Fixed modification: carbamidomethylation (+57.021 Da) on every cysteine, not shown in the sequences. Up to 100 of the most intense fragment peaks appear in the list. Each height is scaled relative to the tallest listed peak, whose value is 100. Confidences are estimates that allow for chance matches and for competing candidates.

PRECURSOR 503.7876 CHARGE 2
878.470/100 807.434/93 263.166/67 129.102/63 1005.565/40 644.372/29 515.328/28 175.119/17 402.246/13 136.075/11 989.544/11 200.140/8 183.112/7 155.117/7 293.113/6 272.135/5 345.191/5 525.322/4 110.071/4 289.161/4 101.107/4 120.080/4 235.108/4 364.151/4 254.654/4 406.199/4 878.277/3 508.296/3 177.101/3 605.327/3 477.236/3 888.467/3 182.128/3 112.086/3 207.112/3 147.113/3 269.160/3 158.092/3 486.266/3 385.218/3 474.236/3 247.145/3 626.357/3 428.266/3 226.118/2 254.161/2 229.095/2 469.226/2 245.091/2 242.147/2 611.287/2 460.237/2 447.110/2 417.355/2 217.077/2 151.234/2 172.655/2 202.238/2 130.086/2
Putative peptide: KAYIEINR (leaning); else KAYEIINR (doubtful)
The peaks leave doubt about the order of one residue pair.
Peaks accounted for (best match):
y7+	878.47
y6+	807.43
y5+	644.37
y1+	175.12
y3+	402.25
imm Y	136.08
b2+	200.14
b2-NH3+	183.11
y2-NH3+	272.14
b3-H2O+	345.19
y2+	289.16
a1+	101.11
internal-AY	235.11
internal-YIE	406.20
b5+	605.33
internal-AYIE	477.24
b2-H2O+	182.13
imm R-NH3	112.09
internal-AY-CO	207.11
y1-NH3+	158.09
y3-NH3+	385.22
y5-H2O+	626.36

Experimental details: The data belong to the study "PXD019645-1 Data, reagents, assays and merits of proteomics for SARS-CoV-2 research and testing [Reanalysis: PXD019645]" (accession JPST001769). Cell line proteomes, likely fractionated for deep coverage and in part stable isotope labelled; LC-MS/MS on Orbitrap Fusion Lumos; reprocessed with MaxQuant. Enzymatic digestion was performed using trypsin. MS/MS acquired on Orbitrap Fusion Lumos.